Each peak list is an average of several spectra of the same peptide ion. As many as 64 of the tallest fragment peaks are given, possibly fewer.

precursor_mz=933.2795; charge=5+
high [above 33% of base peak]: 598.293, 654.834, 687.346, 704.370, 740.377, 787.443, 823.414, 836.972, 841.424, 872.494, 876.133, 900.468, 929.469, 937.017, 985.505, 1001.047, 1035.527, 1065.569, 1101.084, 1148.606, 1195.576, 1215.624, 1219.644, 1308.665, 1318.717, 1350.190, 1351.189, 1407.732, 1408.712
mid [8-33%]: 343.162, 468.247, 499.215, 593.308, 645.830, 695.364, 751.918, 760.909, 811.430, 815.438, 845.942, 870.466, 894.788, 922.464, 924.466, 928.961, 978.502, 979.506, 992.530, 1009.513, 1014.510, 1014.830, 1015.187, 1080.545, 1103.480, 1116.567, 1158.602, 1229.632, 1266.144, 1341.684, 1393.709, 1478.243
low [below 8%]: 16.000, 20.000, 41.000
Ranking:
1. GLHGDLFTPAADLVLTSPASPATNDAEQEAVAALVALGYKPQEASR	very high
PTMs: none
Formula: C205H325N55O69
Matched intensity: 82%
Cleavages seen: 31 of 45
Residues the ladder does not order: G1-L6, P9-A10, P18-A19, P21-A22, A33-L34, P41-R46
Identified fragments: 687.35 -> y_6; 815.44 -> y_7 +K; 978.50 -> y_8 +Y; 1035.53 -> y_9 +G; 1148.61 -> y_10 +L; 1219.64 -> y_11 +A; 1318.72 -> y_12 +V; 751.92 -> y_14(2+) +AL; 787.44 -> y_15(2+) +A; 836.97 -> y_16(2+) +V; 872.49 -> y_17(2+) +A; 937.02 -> y_18(2+) +E; 1001.05 -> y_19(2+) +Q; 1065.57 -> y_20(2+) +E; 1101.08 -> y_21(2+) +A; 1158.60 -> y_22(2+) +D; 1215.62 -> y_23(2+) +N; 1266.14 -> y_24(2+) +T; 1350.19 -> y_26(2+) +PA; 900.47 -> y_26(3+); 1393.71 -> y_27(2+) +S; 929.47 -> y_27(3+); 985.51 -> y_29(3+) +PA; 1014.51 -> y_30(3+) +S; 593.31 -> b_6; 740.38 -> b_7 +F; 841.42 -> b_8 +T; 1009.51 -> b_10 +PA; 1080.55 -> b_11 +A; 1195.58 -> b_12 +D; 598.29 -> b_12(2+); 1308.67 -> b_13 +L; 654.83 -> b_13(2+); 1407.73 -> b_14 +V; 704.37 -> b_14(2+); 760.91 -> b_15(2+) +L; 811.43 -> b_16(2+) +T; 992.53 -> y_19-NH3(2+); 1341.68 -> y_26-NH3(2+); 823.41 -> b_8-H2O; 645.83 -> b_13-H2O(2+); 695.36 -> b_14-H2O(2+); 845.94 -> b_17-H2O(2+); 343.16 -> internal SPAS; 468.25 -> internal PAADL; 499.22 -> internal PATND; 979.51 -> y_8 13C; 1014.83 -> y_30(3+) 13C

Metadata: The biological material was derived from Escherichia coli. Fragmentation mode: HCD.